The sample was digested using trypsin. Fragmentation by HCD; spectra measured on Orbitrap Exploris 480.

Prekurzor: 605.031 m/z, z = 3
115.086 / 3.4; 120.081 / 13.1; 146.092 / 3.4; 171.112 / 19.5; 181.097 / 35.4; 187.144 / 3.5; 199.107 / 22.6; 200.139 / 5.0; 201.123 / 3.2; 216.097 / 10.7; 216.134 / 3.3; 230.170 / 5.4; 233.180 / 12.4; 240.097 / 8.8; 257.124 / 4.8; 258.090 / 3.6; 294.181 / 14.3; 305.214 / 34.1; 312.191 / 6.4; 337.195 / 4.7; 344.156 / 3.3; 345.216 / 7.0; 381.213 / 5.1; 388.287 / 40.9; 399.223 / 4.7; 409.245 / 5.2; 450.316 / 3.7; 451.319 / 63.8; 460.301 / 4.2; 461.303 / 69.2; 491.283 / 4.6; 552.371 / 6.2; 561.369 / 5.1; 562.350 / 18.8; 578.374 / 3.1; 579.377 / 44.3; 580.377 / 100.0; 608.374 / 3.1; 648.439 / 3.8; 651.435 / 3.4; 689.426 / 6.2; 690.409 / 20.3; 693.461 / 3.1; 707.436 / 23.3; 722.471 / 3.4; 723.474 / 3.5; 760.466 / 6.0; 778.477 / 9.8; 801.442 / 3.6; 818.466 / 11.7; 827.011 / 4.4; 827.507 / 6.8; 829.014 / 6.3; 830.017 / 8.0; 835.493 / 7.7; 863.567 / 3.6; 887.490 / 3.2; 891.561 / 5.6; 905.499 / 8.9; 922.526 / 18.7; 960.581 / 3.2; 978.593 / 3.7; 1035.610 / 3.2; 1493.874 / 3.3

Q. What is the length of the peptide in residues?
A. 10 amino acid residues.

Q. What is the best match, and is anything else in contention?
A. FK[TMTpro]PTLSQQQK[TMTpro] [confident, 99%]

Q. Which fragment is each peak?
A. 451.319 (y(1)), 579.377 (y(2)), 707.436 (y(3)), 835.493 (y(4)), 922.526 (y(5)), 1035.610 (y(6)), 580.377 (b(2)), 778.477 (b(4)), 891.561 (b(5)), 978.593 (b(6)), 561.369 (y(2)-H2O), 562.350 (y(2)-NH3), 689.426 (y(3)-H2O), 690.409 (y(3)-NH3), 818.466 (y(4)-NH3), 905.499 (y(5)-NH3), 760.466 (b(4)-H2O), 960.581 (b(6)-H2O), 863.567 (a(5)), 171.112 (int PT-CO), 181.097 (int PT-H2O), 199.107 (int PT), 201.123 (int LS), 216.097 (int SQ), 257.124 (int QQ), 294.181 (int PTL-H2O), 312.191 (int PTL), 344.156 (int SQQ), 399.223 (int PTLS), 120.081 (imm F), 305.214 (intact tag)

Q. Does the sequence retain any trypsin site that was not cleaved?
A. Count: 0.